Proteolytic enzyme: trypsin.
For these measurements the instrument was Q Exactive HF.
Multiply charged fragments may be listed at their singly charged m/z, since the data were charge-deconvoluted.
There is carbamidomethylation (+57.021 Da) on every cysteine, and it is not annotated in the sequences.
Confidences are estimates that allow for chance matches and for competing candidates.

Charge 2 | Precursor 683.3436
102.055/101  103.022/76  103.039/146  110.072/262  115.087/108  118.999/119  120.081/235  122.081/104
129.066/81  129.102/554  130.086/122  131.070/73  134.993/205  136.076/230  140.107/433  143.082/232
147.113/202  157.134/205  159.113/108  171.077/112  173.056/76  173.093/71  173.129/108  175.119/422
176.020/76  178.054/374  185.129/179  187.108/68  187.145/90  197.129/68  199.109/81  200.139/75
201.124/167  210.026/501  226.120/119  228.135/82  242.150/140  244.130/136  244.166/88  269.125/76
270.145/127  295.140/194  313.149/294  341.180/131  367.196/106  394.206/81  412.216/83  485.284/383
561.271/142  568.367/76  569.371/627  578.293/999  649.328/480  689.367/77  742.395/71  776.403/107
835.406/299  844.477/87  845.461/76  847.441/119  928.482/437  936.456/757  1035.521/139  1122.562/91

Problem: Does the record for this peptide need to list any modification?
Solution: No, none to report.

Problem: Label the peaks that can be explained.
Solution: 147.113 y1, 367.196 y3, 578.293 y5, 649.328 y6, 835.406 y7, 936.456 y8, 1035.521 y9, 1122.562 y10, 143.082 b2, 244.130 b3, 129.102 y1-H2O, 130.086 y1-NH3, 561.271 y5-NH3, 226.120 b3-H2O, 313.149 b4-H2O, 412.216 b5-H2O, 115.087 a2, 269.125 int(PNG), 136.076 Y immonium

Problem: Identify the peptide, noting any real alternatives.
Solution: AATSVTWAPNGYK (prob. 99%)

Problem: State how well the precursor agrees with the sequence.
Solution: The m/z calculates to 683.3435, so the error is +0.1 ppm.

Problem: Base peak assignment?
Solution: Peak m/z 578.293 -> y5: the last 5 residues (PNGYK), charge 1+.

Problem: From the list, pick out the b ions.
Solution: b2 and b3.

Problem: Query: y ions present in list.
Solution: y1, y3, y5, y6, y7, y8, y9 and y10.